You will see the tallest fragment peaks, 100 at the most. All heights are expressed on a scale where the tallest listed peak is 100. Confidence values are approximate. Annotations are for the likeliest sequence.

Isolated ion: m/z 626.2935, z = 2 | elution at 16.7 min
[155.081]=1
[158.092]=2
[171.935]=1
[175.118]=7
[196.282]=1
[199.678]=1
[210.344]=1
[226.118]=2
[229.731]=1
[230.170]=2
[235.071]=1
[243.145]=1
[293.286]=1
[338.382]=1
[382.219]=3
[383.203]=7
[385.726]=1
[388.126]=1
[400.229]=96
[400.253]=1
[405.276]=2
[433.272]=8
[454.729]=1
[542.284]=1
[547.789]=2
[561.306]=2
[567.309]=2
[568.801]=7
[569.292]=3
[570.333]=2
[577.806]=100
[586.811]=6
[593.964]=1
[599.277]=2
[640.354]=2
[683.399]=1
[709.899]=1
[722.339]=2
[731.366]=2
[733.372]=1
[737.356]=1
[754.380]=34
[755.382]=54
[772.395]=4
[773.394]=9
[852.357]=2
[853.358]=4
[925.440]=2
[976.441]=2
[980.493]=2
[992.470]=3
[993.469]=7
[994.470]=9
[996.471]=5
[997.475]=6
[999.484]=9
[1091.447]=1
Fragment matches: y1-NH3 (158.09), y1 (175.12), int(PGA) (226.12), y4-H2O (382.22), y4-NH3 (383.20), y4 (400.23), a1 (405.28), b1 (433.27), b6-H3PO4++ (454.73), b2 (570.33), b4-H3PO4 (754.38), b4 (852.36)
Ranking:
1. [TMTpro]-QHS[Phospho]DPGAR, probability 98%
PTMs: a TMTpro tag on the N-terminus and phosphorylation on S3 | Chemical formula: C42[13C]7H80N15[15N]2O19P | Monoisotopic mass: 1250.5730 Da | Precursor mass error: -0.4 ppm | Intensity explained: 38% | Backbone bonds with an ion: 4 of 7 | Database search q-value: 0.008 | Neutral mass: 1250.572 Da

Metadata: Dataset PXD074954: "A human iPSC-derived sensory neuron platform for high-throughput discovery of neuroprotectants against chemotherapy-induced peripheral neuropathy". Species: Homo sapiens. The study builds a human iPSC-derived sensory neuron model of paclitaxel-induced axon degeneration and screens kinase inhibitors for neuroprotection, identifying STE20 kinases (MAP4K4, MINK1, TNIK) as targets. This dataset holds the 24 high-pH reversed-phase fractions of one TMTpro 18plex phosphoproteome multiplex, in which the compared conditions are mixed within each run. Recorded for this sample: run type: fraction series; extract: Fe-NTA phosphopeptide enrichment; fraction: 7. Proteins were proteolysed with trypsin. Instrument used: Orbitrap Ascend. Fragmentation used: HCD.